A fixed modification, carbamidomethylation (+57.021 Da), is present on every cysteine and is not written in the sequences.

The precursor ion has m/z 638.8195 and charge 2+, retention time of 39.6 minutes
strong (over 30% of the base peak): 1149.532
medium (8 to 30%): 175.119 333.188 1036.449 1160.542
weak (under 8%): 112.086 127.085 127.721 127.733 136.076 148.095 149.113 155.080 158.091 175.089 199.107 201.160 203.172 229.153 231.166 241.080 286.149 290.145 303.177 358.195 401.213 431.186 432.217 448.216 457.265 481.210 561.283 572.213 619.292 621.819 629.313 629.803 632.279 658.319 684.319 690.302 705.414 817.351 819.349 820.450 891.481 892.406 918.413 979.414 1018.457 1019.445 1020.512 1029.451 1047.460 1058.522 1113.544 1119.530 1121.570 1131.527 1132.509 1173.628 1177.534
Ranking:
  (me2)-VIGSGCNLDSAR [probable]
PTMs: dimethylation on the N-terminus | Elemental formula: C51H89N17O19S | Calculated monoisotopic mass: 1275.6241 Da | Intensity explained: 60% | Backbone bonds with an ion: 5 of 11 | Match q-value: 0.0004 | Stretches of unproven order: G3-L8, S10-A11
Peak labels:
  112.086 Imm-R-NH3
  158.091 y1-NH3
  175.119 y1
  333.188 y3
  431.186 y4-NH3
  448.216 y4
  481.210 y9-H2O^2+
  658.319 y6-NH3
  1036.449 y10
  1131.527 y11-H2O
  1132.509 y11-NH3
  1149.532 y11

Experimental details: Sample organism: Mus musculus. Sample details: strain: C57BL/6; material: primary cortical neurons (embryonic, 7 days in vitro); medium: neurobasal medium with B27; extract: N-terminal peptide enrichment (TAILS); fraction: fraction 1. Enzyme used for proteolysis: trypsin. The mass spectrometer used was LTQ Orbitrap, with HCD as the fragmentation method.